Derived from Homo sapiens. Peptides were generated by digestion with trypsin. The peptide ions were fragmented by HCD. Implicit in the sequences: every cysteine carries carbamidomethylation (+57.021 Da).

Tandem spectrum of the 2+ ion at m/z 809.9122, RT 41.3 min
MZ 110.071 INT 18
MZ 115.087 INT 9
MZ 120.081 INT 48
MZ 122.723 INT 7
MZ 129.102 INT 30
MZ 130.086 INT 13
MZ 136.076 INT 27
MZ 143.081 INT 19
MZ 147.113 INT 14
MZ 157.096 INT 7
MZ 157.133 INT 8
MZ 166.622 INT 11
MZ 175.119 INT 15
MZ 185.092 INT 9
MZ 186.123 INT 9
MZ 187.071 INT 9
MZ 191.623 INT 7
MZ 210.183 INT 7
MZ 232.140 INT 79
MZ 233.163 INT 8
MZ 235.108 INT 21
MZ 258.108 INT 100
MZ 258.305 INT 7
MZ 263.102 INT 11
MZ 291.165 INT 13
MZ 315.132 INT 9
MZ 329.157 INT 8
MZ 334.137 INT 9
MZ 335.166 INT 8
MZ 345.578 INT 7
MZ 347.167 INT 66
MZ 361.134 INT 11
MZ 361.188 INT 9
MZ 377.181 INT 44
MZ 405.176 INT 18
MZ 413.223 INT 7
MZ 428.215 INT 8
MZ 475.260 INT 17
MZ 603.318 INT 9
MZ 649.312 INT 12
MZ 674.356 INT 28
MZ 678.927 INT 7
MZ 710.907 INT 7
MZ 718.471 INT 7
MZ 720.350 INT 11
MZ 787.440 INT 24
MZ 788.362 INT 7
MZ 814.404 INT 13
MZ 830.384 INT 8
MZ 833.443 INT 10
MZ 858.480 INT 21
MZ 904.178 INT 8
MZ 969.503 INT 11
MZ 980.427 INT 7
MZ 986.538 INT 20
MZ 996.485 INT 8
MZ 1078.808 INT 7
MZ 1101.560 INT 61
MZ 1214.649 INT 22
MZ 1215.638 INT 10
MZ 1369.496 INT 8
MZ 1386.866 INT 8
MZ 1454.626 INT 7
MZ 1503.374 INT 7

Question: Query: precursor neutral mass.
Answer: By the relation M = (m/z − 1.00728) × 2, M is 1617.810 Da.

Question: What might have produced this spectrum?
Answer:
  AADFIDQALAQKN(deam)GR | confident, 99%

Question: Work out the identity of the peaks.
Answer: 175.119 -> y1, 232.140 -> y2, 347.167 -> y3, 475.260 -> y4, 603.318 -> y5, 674.356 -> y6, 787.440 -> y7, 858.480 -> y8, 986.538 -> y9, 1101.560 -> y10, 1214.649 -> y11, 143.081 -> b2, 258.108 -> b3, 405.176 -> b4, 329.157 -> y3-18, 969.503 -> y9-17, 115.087 -> a2, 377.181 -> a4, 187.071 -> internal AD, 235.108 -> internal DF-28, 263.102 -> internal DF, 315.132 -> internal DQA, 334.137 -> internal ADF, 428.215 -> internal IDQA, 120.081 -> imm F

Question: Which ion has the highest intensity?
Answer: m/z 258.108 is identified as b3, representing the first 3 residues (AAD), charge 1+.

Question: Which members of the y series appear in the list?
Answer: y1, y2, y3, y4, y5, y6, y7, y8, y9, y10 and y11.